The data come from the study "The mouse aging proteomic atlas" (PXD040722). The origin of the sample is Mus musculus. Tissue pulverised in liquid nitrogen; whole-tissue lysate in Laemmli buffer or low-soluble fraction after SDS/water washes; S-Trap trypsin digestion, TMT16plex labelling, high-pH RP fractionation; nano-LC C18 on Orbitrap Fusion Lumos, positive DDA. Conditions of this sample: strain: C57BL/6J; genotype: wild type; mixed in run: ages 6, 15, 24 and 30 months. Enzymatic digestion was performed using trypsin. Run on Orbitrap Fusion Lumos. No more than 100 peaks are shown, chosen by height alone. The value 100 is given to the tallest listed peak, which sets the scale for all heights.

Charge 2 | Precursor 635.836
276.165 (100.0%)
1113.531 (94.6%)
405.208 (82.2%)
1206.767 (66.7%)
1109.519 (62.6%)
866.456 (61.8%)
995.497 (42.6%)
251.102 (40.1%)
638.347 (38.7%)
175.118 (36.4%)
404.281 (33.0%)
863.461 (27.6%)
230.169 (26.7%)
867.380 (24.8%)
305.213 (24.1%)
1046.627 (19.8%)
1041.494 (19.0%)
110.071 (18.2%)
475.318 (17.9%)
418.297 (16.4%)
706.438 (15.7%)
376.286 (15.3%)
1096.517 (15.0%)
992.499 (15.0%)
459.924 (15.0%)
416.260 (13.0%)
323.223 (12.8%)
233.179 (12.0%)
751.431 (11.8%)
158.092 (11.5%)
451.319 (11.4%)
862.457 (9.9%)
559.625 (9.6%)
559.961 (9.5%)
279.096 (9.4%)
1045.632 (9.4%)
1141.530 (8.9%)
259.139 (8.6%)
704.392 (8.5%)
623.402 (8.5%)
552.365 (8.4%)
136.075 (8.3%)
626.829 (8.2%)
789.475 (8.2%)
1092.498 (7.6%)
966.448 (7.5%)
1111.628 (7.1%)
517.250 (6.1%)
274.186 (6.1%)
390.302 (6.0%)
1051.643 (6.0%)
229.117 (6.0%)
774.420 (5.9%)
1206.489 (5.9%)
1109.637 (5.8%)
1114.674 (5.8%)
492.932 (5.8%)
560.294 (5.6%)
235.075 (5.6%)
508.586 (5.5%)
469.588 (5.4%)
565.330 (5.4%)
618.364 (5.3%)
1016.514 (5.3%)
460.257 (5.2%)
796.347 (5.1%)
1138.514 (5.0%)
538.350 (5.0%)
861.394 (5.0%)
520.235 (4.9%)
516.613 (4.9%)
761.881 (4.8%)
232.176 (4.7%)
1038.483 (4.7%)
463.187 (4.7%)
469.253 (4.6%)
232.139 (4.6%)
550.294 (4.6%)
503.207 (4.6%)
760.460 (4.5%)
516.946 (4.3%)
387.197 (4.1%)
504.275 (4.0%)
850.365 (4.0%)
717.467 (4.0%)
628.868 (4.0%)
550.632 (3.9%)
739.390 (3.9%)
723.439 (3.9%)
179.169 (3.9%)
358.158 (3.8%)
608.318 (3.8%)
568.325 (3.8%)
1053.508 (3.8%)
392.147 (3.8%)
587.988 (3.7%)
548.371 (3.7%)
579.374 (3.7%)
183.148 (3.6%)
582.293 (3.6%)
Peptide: [+304.2071]-VAM[+31.9898]IDETR, 0.90
Theoretical neutral mass: 1269.6559 Da
Explained intensity: 40%
Cleavages seen: 7 of 7
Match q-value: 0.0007
Protein match: MICOS complex subunit Mic60 (Immt, Q8CAQ8)
Protein positions: 644-651
Residues whose order the peaks leave open: none
What each peak is:
ion	m/z
y1-NH3	158.092
y1	175.118
y2-NH3	259.139
y2	276.165
cleaved tag	305.213
internal IDE	358.158
a1	376.286
y3-H2O	387.197
internal M[+31.9898]ID	392.147
b1	404.281
y3	405.208
internal AM[+31.9898]ID	463.187
b2	475.318
y4-NH3	503.207
y4	520.235
prec-H2O^2+	626.829
b3	638.347
a4	723.439
b4	751.431
y6	796.347
y7-NH3	850.365
b5	866.456
y7	867.380
b6	995.497